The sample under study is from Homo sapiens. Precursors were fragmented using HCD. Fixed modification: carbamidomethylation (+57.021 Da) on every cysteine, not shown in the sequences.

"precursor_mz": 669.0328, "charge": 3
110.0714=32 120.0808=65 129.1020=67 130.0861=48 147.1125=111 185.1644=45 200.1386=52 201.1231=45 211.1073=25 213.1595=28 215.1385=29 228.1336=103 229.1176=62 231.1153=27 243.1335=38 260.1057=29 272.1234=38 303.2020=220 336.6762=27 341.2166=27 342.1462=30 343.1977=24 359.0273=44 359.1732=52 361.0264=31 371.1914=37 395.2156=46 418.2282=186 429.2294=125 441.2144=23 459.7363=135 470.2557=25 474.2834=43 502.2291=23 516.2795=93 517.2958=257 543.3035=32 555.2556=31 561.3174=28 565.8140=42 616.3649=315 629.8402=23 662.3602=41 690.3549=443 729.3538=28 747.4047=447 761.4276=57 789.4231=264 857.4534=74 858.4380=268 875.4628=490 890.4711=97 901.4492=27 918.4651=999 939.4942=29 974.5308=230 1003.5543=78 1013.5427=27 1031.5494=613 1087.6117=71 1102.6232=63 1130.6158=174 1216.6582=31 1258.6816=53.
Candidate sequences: {"RLGFSEVELVQMVVDGVK": "99%"}
Mods: none
Elemental formula: C89H149N23O27S
Precursor mass error: +2.6 ppm
Share of listed intensity explained: 95%
Cleavages seen: 13 of 17
Protein: Creatine kinase B-type (CKB, P12277)
Taxon: Homo sapiens
Labelled peaks:
m/z 120.0808: immonium F
m/z 129.1020: y1-H2O
m/z 130.0861: y1-NH3
m/z 147.1125: y1
m/z 185.1644: internal LV-CO
m/z 200.1386: internal VQ-CO
m/z 201.1231: internal EV-CO
m/z 211.1073: internal EV-H2O
m/z 213.1595: internal LV
m/z 215.1385: internal EL-CO
m/z 228.1336: internal VQ
m/z 229.1176: internal EV
m/z 231.1153: internal MV
m/z 243.1335: internal EL
m/z 260.1057: internal QM
m/z 272.1234: internal VDG
m/z 303.2020: y3
m/z 336.6762: b6-H2O²⁺
m/z 341.2166: internal LVQ
m/z 359.1732: internal VQM
m/z 371.1914: internal VVDG
m/z 395.2156: b7²⁺
m/z 418.2282: y4
m/z 429.2294: y8-H2O²⁺
m/z 459.7363: b8²⁺
m/z 474.2834: b4
m/z 516.2795: b9²⁺
m/z 517.2958: y5
m/z 543.3035: b5-H2O
m/z 561.3174: b5
m/z 565.8140: b10²⁺
m/z 616.3649: y6
m/z 629.8402: b11²⁺
m/z 662.3602: a6
m/z 690.3549: b6
m/z 747.4047: y7
m/z 761.4276: a7
m/z 789.4231: b7
m/z 857.4534: y8-H2O
m/z 858.4380: y8-NH3
m/z 875.4628: y8
m/z 890.4711: a8
m/z 918.4651: b8
m/z 974.5308: y9
m/z 1003.5543: a9
m/z 1013.5427: b9-H2O
m/z 1031.5494: b9
m/z 1087.6117: y10
m/z 1102.6232: a10
m/z 1130.6158: b10
m/z 1216.6582: y11
m/z 1258.6816: b11